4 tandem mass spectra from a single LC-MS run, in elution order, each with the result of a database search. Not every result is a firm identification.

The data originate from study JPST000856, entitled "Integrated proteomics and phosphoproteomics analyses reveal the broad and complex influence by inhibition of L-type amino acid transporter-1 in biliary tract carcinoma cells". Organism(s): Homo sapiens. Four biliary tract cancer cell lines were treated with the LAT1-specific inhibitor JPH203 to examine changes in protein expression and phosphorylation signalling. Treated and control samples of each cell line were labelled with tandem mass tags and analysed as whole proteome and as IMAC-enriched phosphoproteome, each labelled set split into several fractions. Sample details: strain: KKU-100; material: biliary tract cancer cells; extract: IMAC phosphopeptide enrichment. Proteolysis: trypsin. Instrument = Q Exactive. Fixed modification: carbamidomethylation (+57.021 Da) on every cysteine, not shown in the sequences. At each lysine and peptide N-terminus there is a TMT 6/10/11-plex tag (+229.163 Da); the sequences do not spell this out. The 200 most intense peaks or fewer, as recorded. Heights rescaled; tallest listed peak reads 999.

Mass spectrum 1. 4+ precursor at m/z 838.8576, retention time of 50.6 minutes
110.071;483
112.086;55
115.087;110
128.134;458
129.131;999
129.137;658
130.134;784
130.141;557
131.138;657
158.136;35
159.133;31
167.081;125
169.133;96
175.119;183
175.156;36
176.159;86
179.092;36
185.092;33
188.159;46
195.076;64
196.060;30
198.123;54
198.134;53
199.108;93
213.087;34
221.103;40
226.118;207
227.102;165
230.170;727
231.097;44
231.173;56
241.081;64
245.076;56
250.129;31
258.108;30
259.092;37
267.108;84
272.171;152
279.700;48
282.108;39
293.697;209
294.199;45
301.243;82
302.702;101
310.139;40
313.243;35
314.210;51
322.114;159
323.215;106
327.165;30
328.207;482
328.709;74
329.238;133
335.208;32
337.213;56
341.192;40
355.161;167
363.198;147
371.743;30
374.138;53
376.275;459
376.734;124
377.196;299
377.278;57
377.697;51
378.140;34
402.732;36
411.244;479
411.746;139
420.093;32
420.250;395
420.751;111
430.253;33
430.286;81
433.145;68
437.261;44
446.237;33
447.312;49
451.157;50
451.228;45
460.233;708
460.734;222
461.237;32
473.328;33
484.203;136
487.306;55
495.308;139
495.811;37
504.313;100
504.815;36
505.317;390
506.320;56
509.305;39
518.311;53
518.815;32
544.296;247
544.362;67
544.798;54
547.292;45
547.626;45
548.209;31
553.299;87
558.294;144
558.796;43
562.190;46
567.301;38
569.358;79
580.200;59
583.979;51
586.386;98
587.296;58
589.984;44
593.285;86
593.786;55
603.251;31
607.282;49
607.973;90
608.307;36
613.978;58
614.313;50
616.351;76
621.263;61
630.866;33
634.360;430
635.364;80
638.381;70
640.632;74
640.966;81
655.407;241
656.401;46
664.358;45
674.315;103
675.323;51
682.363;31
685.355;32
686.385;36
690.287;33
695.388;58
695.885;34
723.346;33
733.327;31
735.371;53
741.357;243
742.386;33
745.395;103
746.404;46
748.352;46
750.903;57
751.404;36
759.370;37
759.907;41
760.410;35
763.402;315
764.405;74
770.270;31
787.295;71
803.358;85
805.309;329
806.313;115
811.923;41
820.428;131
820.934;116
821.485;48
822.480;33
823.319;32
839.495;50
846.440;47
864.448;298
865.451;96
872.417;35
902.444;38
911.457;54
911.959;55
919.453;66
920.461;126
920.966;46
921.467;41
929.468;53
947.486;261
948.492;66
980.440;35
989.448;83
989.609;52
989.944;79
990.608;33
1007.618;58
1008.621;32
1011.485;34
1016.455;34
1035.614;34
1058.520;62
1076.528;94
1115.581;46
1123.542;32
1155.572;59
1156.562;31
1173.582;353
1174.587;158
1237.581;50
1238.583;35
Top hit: VTRS[Phospho]PS[Phospho]PVPQEEHS[Phospho]DPEM[Oxidation]TEEEK - 0.98
Annotation:
129.131  reporter ion
130.134  reporter ion
230.170  tag ion
460.233  b6-H3PO4^2
129.137  reporter ion
131.138  reporter ion
130.141  reporter ion
110.071  immonium H
328.207  b4-H3PO4^2
376.275  y1
128.134  reporter ion
634.360  y3
505.317  y2
1173.582  y8-CH4SO
763.402  y4
377.196  b4^2
864.448  y5
947.486  y6-CH4SO
655.407  b4-H3PO4
460.734  b6-H3PO4^2 isotope
293.697  b3^2
226.118  internal PQ
355.161  internal PQE
227.102  internal PE
1174.587  y8-CH4SO isotope
558.294  b8-H3PO4^2
484.203  internal PQEE
329.238  b1
376.734  b5-H3PO4^2
745.395  y4-H2O
586.386  b3
865.451  y5 isotope
1076.528  y7-CH4SO
199.108  internal PE-CO
267.108  internal EH
301.243  a1
430.286  b2
635.364  y3 isotope
569.358  b3-NH3
616.351  y3-H2O
328.709  b4-H3PO4^2 isotope
764.405  y4 isotope
948.492  y6-CH4SO isotope
919.453  b6-H3PO4
241.081  internal EE-H2O
621.263  internal PQEEH
377.278  y1 isotope
231.173  tag ion isotope
506.320  y2 isotope
487.306  y2-H2O
112.086  immonium R-NH3
198.123  internal PQ-CO
735.371  b4-H2O
374.138  internal PEM[Oxidation]
377.697  b4^2 isotope
1237.581  y8
607.282  b8^2
846.440  y5-H2O
746.404  y4-H2O isotope
1115.581  b8-H3PO4
294.199  b3^2 isotope
231.097  internal TE
558.796  b8-H3PO4^2 isotope
259.092  internal EE
1238.583  y8 isotope
1011.485  y6
213.087  internal DP
185.092  internal DP-CO
461.237  b6-H3PO4^2 2nd isotope
420.093  internal HS[Phospho]D
258.108  internal QE

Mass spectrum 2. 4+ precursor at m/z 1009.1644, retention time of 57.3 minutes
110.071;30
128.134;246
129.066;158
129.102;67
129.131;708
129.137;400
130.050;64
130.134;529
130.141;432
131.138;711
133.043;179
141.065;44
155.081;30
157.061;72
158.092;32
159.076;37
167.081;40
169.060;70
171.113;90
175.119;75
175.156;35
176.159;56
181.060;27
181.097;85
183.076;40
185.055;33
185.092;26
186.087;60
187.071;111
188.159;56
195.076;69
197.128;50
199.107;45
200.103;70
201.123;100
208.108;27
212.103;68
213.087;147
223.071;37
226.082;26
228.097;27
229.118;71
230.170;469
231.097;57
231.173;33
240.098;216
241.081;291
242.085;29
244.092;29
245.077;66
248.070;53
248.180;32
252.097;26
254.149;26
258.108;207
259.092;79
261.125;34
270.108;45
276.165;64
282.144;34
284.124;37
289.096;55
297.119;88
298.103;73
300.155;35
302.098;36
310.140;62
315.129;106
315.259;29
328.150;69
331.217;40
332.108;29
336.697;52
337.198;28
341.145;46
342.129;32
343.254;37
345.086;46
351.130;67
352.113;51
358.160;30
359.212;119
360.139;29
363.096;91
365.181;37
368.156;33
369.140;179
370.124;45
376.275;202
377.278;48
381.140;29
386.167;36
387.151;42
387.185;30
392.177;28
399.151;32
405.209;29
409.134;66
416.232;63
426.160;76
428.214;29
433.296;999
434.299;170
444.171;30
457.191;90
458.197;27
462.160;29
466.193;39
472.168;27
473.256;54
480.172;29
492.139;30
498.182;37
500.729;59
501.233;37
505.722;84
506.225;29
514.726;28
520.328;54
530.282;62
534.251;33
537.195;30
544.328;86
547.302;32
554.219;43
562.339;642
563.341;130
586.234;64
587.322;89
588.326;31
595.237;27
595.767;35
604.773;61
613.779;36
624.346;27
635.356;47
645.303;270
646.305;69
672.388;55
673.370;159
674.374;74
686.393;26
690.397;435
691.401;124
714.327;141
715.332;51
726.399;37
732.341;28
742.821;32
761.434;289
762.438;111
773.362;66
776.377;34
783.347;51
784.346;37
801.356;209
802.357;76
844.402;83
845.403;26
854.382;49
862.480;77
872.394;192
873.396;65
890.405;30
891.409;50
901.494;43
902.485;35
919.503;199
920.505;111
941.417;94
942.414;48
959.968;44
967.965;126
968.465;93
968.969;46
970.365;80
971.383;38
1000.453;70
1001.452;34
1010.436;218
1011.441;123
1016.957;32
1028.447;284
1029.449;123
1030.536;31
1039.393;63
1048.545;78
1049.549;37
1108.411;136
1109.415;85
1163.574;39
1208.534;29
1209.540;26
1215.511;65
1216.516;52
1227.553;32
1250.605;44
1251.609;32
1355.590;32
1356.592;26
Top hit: EGGGDS[Phospho]SASS[Phospho]PTEEEQEQGEIGACSDEGTAQEGK as its M+2 isotope - 0.45 or EGGGDS[Phospho]SAS[Phospho]SPTEEEQEQGEIGACSDEGTAQEGK as its M+2 isotope - 0.20 or EGGGDSS[Phospho]ASS[Phospho]PTEEEQEQGEIGACSDEGTAQEGK as its M+2 isotope - 0.20 or EGGGDSS[Phospho]AS[Phospho]SPTEEEQEQGEIGACSDEGTAQEGK as its M+2 isotope - 0.10
Too few site-determining ions to place the modification firmly.
Annotation under the best match:
433.296  y2
131.138  reporter ion
129.131  reporter ion
562.339  y3
130.134  reporter ion
230.170  tag ion
690.397  y4
130.141  reporter ion
129.137  reporter ion
241.081  internal EE-H2O
761.434  y5
645.303  b5
128.134  reporter ion
240.098  internal EQ-H2O
801.356  b7-H3PO4
258.108  internal EQ
376.275  y1
919.503  y7
872.394  b8-H3PO4
369.140  internal EEQ-H2O
133.043  immonium C(cam)
434.299  y2 isotope
673.370  y4-NH3
129.066  internal GA
213.087  internal TE-H2O
714.327  b6-H3PO4
563.341  y3 isotope
691.401  y4 isotope
359.212  b1
187.071  internal GE
920.505  y7 isotope
762.438  y5 isotope
315.129  internal EQG
363.096  internal CSD
171.113  internal IG
457.191  internal PTEE
297.119  internal EQG-H2O
544.328  y3-H2O
181.097  internal PT-H2O
970.365  b8
259.092  internal EE
1048.545  y8
862.480  y6
802.357  b7-H3PO4 isotope
674.374  y4-NH3 isotope
169.060  internal GE-H2O
200.103  internal AQ
646.305  b5 isotope
328.150  internal PTE
245.077  internal DE
873.396  b8-H3PO4 isotope
586.234  internal PTEEE
416.232  b2
1039.393  b9-H2O
530.282  b4
310.140  internal PTE-H2O
186.087  internal QG
231.097  internal TE
672.388  y4-H2O
289.096  internal GAC
473.256  b3
248.070  internal CS
336.697  y4-H2O^2
715.332  b6-H3PO4 isotope
377.278  y1 isotope
345.086  internal CSD-H2O
199.107  internal PT
141.065  internal SA-H2O
1250.605  y10
901.494  y7-H2O
387.151  internal EEQ
331.217  a1
1163.574  y9
159.076  internal SA
1049.549  y8 isotope
302.098  internal DEG
386.167  internal QEQ
300.155  internal GEI
282.144  internal GEI-H2O
368.156  internal QEQ-H2O
231.173  tag ion isotope
1251.609  y10 isotope
342.129  internal TEE-H2O
158.092  internal QG-CO
1030.536  y8-H2O
444.171  internal EQGE
492.139  internal CSDE
242.085  internal EE-H2O isotope
360.139  internal TEE
332.108  internal SDE
428.214  internal QGEI
732.341  y12-H2O^2
337.198  y4-H2O^2 isotope
458.197  internal PTEE isotope

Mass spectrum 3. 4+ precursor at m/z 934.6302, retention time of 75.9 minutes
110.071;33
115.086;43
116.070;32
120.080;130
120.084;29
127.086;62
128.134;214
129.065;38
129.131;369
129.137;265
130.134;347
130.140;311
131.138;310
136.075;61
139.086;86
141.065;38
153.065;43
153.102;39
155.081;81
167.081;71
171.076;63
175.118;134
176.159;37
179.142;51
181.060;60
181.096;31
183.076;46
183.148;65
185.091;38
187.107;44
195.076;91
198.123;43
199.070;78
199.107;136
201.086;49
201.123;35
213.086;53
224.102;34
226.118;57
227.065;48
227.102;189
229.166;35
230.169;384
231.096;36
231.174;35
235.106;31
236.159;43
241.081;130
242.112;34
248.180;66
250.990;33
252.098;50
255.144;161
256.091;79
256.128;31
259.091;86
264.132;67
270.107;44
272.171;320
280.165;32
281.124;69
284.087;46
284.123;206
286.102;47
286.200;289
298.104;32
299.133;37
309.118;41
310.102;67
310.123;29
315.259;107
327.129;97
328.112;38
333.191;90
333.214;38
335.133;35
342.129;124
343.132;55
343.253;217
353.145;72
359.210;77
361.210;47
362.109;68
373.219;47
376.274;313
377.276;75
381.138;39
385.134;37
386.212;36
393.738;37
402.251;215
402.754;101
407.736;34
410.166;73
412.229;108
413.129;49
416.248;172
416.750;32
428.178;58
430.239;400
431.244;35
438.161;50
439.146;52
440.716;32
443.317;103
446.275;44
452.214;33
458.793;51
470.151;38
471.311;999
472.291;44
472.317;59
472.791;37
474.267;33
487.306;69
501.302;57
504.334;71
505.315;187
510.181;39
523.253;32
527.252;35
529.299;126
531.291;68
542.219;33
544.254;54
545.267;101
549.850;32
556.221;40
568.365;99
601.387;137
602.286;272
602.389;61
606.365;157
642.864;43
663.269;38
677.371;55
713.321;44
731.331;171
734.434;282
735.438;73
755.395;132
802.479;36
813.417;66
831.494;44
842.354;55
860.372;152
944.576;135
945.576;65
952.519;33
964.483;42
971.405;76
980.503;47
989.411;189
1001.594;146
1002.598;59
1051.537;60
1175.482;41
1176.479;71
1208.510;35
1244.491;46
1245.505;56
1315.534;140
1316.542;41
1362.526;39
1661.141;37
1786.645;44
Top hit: LQPPS[Phospho]PLGPEGSVEES[Phospho]EAEAS[Phospho]GEEEEGDGTPR - 0.50 or LQPPS[Phospho]PLGPEGS[Phospho]VEESEAEAS[Phospho]GEEEEGDGTPR - 0.45
Too few site-determining ions to place the modification firmly.
Annotation under the best match:
471.311  b2
430.239  y4
230.169  tag ion
129.131  reporter ion
130.134  reporter ion
272.171  y2
130.140  reporter ion
131.138  reporter ion
734.434  b5-H3PO4
602.286  y6
129.137  reporter ion
343.253  b1
128.134  reporter ion
284.123  internal GPE
989.411  y9
227.102  internal PE
731.331  y7
255.144  y2-NH3
860.372  y8
1001.594  b8-H3PO4
1315.534  y13-H3PO4
199.107  internal TP
944.576  b7-H3PO4
175.118  y1
241.081  internal EE-H2O
412.229  y4-H2O
315.259  a1
443.317  a2
545.267  y5
568.365  b3
259.091  internal EE
155.081  internal GP
971.405  y9-H2O
735.438  b5-H3PO4 isotope
362.109  internal PPS[Phospho]
264.132  y5-H2O^2
945.576  b7-H3PO4 isotope
127.086  internal GP-CO
472.317  b2 isotope
1002.598  b8-H3PO4 isotope
226.118  internal QP
842.354  y8-H2O
201.086  internal EA
373.219  y3
183.076  internal EA-H2O
1244.491  y12-H3PO4
713.321  y7-H2O
187.107  internal SV
831.494  b6-H3PO4
198.123  internal QP-CO
1175.482  y11
1316.542  y13-H3PO4 isotope
231.096  internal EE-CO
527.252  y5-H2O
431.244  y4 isotope
231.174  tag ion isotope
181.096  internal TP-H2O
256.128  internal GTP

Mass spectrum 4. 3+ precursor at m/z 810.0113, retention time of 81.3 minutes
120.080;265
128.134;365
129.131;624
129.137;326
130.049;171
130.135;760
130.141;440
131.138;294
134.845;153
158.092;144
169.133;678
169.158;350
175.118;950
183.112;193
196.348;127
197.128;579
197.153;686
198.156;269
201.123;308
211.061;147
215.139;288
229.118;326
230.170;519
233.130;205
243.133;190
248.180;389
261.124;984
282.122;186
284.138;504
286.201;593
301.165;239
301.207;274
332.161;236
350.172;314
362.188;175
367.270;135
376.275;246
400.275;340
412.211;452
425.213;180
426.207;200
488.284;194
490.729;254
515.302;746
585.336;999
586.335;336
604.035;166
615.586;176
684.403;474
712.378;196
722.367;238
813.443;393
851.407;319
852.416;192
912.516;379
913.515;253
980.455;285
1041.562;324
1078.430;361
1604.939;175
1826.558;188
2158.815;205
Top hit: AVDS[Phospho]S[Phospho]S[Phospho]EEIEVEVPVVDR - 0.90
Annotation:
585.336  y5
175.118  y1
130.135  reporter ion
515.302  b3
129.131  reporter ion
230.170  tag ion
684.403  y6
130.141  reporter ion
813.443  y7
912.516  y8
128.134  reporter ion
400.275  b2
586.335  y5 isotope
129.137  reporter ion
1041.562  y9
131.138  reporter ion
301.207  b1
913.515  y8 isotope
488.284  y4
158.092  y1-NH3